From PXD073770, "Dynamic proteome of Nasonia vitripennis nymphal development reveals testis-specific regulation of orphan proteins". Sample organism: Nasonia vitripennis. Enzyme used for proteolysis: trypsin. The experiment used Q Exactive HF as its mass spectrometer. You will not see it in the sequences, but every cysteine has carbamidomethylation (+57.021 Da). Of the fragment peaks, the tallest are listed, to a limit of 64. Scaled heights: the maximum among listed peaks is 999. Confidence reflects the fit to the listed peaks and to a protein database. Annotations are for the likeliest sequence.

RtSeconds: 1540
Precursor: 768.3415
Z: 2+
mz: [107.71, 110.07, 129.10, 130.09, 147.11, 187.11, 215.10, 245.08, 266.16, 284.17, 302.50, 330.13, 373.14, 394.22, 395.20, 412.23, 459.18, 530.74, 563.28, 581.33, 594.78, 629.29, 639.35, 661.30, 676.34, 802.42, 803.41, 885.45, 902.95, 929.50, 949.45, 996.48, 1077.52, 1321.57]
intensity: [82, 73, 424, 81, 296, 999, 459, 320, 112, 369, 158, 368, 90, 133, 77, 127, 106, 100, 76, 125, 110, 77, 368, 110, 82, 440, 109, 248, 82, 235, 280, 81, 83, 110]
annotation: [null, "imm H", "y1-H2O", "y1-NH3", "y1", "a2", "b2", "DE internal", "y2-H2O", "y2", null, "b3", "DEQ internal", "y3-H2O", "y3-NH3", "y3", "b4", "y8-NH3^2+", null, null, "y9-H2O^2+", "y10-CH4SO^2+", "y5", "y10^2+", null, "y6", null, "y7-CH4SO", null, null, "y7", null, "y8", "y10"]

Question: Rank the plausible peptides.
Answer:
1. DVDEQM(+15.99)YNIQHK - 99%

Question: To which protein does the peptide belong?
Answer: Tubulin beta chain (100116454, A0A7M7G2J8), residues 325 to 336.

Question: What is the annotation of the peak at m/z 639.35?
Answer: The ion y5 accounts for m/z 639.35: the last 5 residues (NIQHK), charge 1+.

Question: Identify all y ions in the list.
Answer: y1, y2, y3, y5, y6, y7, y8 and y10.

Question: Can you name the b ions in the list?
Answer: b2, b3 and b4.